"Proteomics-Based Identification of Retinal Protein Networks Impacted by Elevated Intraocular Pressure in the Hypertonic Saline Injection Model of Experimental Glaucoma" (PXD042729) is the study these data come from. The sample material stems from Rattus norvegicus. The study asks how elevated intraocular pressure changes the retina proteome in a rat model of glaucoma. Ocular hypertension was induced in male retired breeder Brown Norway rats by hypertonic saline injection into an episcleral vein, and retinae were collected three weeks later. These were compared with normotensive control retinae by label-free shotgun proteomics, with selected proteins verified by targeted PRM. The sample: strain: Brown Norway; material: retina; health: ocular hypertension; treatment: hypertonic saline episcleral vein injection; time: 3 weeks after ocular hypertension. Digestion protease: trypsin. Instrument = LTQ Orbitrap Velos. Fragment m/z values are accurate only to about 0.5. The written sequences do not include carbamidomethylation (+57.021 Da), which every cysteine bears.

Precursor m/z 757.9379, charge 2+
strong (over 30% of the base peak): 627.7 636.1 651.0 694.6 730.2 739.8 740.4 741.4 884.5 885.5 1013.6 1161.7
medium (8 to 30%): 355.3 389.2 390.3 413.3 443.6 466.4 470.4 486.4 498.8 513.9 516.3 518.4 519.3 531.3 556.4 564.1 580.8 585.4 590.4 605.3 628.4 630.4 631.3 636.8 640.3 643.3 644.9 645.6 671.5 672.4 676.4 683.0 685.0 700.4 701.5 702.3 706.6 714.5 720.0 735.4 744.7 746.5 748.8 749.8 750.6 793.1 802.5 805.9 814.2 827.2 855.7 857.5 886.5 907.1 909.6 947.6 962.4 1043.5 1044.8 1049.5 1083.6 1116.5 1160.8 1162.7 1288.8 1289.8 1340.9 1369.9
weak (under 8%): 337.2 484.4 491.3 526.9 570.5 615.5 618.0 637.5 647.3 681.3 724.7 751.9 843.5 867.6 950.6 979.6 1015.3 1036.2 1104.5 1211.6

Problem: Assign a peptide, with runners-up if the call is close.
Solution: LIQFEPQKVKER, 0.99

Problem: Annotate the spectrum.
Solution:
ion	m/z
b3-H2O	337.2
b3	355.3
b4-H2O	484.4
y4	531.3
y9++	580.8
b5	631.3
y10++	644.9
y11++	701.5
p-H2O++	748.8
y7-NH3	867.6
y7	884.5
y8	1013.6
b9	1083.6
y9	1160.8
b10	1211.6
y10	1288.8
y10 iso1	1289.8
b11	1340.9

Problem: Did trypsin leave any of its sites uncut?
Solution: Yes; the enzyme missed 2, after K8 and K10.

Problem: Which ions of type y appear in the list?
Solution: y4, y7, y8, y9, y10 and y11.

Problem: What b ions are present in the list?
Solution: b3, b5, b9, b10 and b11.

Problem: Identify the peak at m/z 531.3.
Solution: m/z 531.3 is due to y4, that is, the last 4 residues (VKER), charge 1+.